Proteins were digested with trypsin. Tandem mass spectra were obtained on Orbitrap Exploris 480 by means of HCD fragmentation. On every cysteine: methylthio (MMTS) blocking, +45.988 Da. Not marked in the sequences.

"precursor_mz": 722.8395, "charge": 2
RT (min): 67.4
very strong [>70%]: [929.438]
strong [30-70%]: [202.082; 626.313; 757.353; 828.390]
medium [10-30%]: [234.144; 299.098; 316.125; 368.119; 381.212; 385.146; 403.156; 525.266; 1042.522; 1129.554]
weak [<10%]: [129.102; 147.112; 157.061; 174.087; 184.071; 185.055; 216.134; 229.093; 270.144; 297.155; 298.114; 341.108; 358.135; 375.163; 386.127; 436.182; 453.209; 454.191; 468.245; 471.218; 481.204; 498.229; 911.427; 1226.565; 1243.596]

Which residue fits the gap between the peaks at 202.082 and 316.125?
With a residue mass of 114.043, asparagine (N) matches the gap of 114.043.

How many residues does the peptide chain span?
Its length is 14 residues.

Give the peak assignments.
129.102: y1-18, 147.112: y1, 174.087: a2, 184.071: b2-18, 185.055: b2-17, 202.082: b2, 216.134: y2-18, 229.093: int. NN, 234.144: y2, 298.114: b3-18, 299.098: b3-17, 316.125: b3, 375.163: a4, 381.212: y3, 385.146: b4-18, 386.127: b4-17, 403.156: b4, 468.245: y4, 498.229: b5-18, 525.266: y5, 626.313: y6, 757.353: y7, 828.390: y8, 911.427: y9-18, 929.438: y9, 1042.522: y10, 1129.554: y11, 1226.565: y12-17, 1243.596: y12

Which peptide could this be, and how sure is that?
SNNSITAMTGSFSK 99%

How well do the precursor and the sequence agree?
The calculated m/z equals 722.8405; accordingly, the error equals -1.3 ppm.

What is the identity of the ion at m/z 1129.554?
The ion y11 gives the peak at m/z 1129.554; it corresponds to the last 11 residues (SITAMTGSFSK), charge 1+.